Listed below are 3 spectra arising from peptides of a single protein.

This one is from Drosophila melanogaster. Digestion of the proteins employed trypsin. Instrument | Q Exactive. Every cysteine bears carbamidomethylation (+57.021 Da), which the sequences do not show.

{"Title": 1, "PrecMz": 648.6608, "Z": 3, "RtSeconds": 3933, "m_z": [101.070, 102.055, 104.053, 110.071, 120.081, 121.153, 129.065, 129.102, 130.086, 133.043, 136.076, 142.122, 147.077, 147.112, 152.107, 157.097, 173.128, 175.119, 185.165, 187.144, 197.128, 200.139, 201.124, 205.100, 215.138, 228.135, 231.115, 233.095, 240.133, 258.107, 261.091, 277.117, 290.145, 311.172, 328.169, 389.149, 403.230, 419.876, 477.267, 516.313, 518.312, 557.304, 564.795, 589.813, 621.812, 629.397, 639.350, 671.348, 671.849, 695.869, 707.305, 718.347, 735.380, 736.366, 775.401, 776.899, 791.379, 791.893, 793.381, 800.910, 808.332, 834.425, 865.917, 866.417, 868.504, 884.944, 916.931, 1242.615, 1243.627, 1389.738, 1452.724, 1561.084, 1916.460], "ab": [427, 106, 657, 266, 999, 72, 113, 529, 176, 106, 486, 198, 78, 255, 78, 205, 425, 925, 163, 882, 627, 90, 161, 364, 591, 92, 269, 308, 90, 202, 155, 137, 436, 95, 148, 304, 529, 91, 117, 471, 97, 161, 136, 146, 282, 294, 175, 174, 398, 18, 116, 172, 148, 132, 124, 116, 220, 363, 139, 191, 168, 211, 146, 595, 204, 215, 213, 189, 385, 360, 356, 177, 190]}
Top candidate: ITMEQVNNM(+15.99)THLLIDR [99%]
Explained peaks: y1 = 175.119 | y2 = 290.145 | y3 = 403.230 | y4 = 516.313 | y5 = 629.397 | y9^2+ = 564.795 | y10 = 1242.615 | y10^2+ = 621.812 | y11^2+ = 671.348 | y12^2+ = 735.380 | b2 = 215.138 | y10-CH4SO^2+ = 589.813 | y11-CH4SO^2+ = 639.350 | y12-NH3 = 1452.724 | y13-NH3^2+ = 791.379 | b2-H2O = 197.128 | b3-H2O = 328.169 | a2 = 187.144 | internal MEQ = 389.149 | imm Q = 101.070 | imm E = 102.055 | imm M = 104.053 | imm H = 110.071

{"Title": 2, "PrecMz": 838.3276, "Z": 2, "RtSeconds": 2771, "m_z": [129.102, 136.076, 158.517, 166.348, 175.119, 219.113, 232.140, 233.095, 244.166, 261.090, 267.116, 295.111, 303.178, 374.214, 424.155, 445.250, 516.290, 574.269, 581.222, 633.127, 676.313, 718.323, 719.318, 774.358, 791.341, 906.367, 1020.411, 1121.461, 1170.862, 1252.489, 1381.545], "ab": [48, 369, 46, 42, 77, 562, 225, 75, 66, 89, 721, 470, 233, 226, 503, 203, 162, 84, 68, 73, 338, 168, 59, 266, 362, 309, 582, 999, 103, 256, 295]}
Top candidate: YMEMTNDDCAAAAGR [99%]
Explained peaks: y1 = 175.119 | y2 = 232.140 | y3 = 303.178 | y4 = 374.214 | y5 = 445.250 | y6 = 516.290 | y7 = 676.313 | y8 = 791.341 | y9 = 906.367 | y10 = 1020.411 | y11 = 1121.461 | y12 = 1252.489 | y13 = 1381.545 | b2 = 295.111 | b3 = 424.155 | a2 = 267.116 | internal MT = 233.095 | internal ME = 261.090 | imm Y = 136.076

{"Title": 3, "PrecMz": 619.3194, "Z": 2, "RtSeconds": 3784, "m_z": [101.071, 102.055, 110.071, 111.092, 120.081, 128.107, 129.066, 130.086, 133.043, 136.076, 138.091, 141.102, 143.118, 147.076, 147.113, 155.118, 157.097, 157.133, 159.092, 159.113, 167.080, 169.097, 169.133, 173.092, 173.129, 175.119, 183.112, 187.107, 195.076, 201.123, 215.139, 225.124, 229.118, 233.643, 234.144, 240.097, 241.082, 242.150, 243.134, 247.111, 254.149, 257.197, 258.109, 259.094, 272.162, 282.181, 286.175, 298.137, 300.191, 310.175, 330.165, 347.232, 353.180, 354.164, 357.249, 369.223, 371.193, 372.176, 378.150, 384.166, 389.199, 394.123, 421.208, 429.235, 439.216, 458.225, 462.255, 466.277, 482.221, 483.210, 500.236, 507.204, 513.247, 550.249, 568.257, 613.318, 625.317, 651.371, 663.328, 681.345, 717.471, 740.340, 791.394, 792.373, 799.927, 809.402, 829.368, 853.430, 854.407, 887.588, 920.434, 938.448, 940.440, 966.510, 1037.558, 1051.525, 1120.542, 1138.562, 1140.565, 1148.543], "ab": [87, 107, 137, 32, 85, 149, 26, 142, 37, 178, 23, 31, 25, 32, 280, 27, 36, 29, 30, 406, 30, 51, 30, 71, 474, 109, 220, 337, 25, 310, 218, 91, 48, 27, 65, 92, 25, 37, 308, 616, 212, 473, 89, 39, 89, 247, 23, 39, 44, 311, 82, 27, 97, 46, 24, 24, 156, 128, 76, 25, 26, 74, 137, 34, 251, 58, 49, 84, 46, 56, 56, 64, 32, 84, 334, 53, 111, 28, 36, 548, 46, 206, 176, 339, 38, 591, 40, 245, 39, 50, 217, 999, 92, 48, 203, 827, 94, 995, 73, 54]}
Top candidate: VSLEQLEEYK [99%]
Explained peaks: y1 = 147.113 | y2 = 310.175 | y3 = 439.216 | y4 = 568.257 | y5 = 681.345 | y6 = 809.402 | y7 = 938.448 | y8 = 1051.525 | y9 = 1138.562 | b2 = 187.107 | b3 = 300.191 | b4 = 429.235 | y1-NH3 = 130.086 | y3-H2O = 421.208 | y4-H2O = 550.249 | y5-H2O = 663.328 | y6-H2O = 791.394 | y6-NH3 = 792.373 | y7-H2O = 920.434 | y9-H2O = 1120.542 | b2-H2O = 169.097 | b3-H2O = 282.181 | a2 = 159.113 | internal LE-CO = 215.139 | internal LE-H2O = 225.124 | internal EQ-H2O = 240.097 | internal EE-H2O = 241.082 | internal QL = 242.150 | internal LE = 243.134 | internal EQ = 258.109 | internal EE = 259.094 | internal SLE = 330.165 | internal LEQ-H2O = 353.180 | internal LEE-H2O = 354.164 | internal LEQ = 371.193 | internal LEE = 372.176 | internal SLEQ = 458.225 | internal EQLE = 500.236 | imm Q = 101.071 | imm E = 102.055 | imm Y = 136.076
Looks chimeric with: VTALIDYDISK [z=2] - b2 = 201.123 | y2 = 234.144 | b3 = 272.162 | y4 = 462.255 | y5 = 625.317 | y6 = 740.340 | y7 = 853.430 | y8 = 966.510

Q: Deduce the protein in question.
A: LP24076p (nis, Q9VQ22).

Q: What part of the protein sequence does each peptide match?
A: ITMEQVNNMTHLLIDR (254-269), VSLEQLEEYK (461-470), YMEMTNDDCAAAAGR (532-546).

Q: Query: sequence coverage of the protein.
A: Covered residues: 41/659 (6%).